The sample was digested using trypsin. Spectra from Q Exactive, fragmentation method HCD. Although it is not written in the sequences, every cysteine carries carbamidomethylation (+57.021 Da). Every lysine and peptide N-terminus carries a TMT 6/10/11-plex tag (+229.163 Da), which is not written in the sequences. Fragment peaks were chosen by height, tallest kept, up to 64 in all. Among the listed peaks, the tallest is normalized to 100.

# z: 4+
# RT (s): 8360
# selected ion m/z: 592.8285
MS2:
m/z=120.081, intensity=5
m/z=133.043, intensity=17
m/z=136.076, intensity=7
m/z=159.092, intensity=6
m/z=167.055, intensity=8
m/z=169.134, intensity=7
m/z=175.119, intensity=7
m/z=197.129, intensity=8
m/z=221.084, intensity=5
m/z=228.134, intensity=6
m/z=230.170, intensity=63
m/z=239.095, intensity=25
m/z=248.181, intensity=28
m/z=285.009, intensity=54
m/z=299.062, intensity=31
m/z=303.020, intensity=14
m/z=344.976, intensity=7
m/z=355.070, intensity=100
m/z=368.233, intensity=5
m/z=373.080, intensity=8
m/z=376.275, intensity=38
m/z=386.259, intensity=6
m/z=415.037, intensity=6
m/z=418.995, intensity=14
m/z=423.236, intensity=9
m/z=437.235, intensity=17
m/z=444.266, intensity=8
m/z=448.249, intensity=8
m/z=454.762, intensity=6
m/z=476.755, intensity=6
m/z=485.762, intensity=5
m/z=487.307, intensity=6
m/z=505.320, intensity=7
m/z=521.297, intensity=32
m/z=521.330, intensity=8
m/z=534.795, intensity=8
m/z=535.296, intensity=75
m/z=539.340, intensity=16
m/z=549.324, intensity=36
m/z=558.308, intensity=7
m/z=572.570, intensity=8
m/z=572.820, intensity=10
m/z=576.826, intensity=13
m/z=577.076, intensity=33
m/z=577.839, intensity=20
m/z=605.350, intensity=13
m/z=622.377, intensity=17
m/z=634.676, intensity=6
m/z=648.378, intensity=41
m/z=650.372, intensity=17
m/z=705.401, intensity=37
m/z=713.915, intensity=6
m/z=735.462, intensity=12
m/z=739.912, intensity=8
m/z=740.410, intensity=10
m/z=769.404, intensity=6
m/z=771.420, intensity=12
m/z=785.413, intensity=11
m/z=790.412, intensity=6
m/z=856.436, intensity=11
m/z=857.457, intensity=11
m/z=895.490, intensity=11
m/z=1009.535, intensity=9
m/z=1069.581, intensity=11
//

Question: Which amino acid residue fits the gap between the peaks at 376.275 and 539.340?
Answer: The match is tyrosine (Y): gap 163.065, residue mass 163.063.

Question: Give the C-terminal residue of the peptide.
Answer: Lysine [K].

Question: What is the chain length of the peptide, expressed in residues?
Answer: Number of residues: 16.

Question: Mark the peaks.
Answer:
376.28	y1
539.34	y2
444.27	b2
437.24	b6++
485.76	b7++
1069.58	b8
535.30	b8++
648.38	b10++
705.40	b11++
785.41	b12++
521.33	y2-H2O
622.38	y3-CH4SO
735.46	y4-CH4SO
895.49	y5-CH4SO
1009.54	y6-CH4SO
769.40	b5-NH3
856.44	b6-NH3
476.76	b7-H2O++
576.83	prec-CH4SO++++
133.04	imm. C(cam)
136.08	imm. Y
230.17	whole tag
577.08	prec-CH4SO++++ 13C

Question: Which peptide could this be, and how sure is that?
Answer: VDREGSPVLLNCLM(ox)YK (confidence 90%)

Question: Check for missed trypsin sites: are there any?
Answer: 1 left uncut: after R3.